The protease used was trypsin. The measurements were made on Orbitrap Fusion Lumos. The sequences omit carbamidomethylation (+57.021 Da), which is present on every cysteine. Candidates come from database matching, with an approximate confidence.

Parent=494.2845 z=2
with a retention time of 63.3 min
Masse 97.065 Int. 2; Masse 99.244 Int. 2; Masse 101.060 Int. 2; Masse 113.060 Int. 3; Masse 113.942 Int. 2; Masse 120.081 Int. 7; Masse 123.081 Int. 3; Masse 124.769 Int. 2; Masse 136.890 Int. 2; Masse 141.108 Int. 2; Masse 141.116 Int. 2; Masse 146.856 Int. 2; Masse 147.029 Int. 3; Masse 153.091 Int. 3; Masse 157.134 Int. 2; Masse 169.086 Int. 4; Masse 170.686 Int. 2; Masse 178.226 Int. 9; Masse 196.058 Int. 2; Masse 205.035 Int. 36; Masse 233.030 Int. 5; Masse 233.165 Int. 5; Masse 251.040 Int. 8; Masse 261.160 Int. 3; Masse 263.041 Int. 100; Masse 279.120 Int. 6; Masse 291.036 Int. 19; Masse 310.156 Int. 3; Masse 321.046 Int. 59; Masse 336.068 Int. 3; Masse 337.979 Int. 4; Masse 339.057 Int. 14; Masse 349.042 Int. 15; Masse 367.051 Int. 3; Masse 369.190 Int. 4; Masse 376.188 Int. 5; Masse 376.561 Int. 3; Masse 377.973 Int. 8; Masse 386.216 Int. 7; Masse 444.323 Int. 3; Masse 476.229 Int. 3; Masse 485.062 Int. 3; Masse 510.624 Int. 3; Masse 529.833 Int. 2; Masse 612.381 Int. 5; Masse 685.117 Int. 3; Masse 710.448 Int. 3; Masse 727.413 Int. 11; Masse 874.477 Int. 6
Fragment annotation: 386.216 [y3 +PNR] | 612.381 [y5 +LL] | 727.413 [y6 +D] | 874.477 [y7 +F] | 261.160 [b2 +IF] | 376.188 [b3 +D] | 369.190 [y3-NH3] | 233.165 [a2] | 120.081 [immonium F]
Proposed sequence: IFDLLPNR 0.90
Theoretical neutral mass: 986.5549 Da; Bonds covered: 4 of 7; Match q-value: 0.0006; Order not fixed by the main ion series: P6-R8